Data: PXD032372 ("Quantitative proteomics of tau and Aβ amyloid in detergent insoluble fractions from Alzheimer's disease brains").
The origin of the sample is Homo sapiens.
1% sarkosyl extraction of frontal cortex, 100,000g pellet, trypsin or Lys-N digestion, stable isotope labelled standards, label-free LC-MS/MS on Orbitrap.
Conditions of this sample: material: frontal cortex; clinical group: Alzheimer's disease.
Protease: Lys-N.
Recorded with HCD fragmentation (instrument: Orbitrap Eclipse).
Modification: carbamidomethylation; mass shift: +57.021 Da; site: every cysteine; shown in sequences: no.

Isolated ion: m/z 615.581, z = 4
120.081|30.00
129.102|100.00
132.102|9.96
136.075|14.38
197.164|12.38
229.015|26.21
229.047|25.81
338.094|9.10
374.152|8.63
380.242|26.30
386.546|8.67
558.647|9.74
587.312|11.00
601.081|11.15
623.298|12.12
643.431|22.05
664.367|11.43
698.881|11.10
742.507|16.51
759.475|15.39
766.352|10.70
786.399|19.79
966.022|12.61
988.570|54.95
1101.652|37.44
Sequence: KPIERVLSSTSEEDEPGVVKFL 60% or anything else 40%
Peak identities:
120.081  Imm-F
132.102  y1
380.242  y7++
664.367  b12++
759.475  y7
786.399  b14++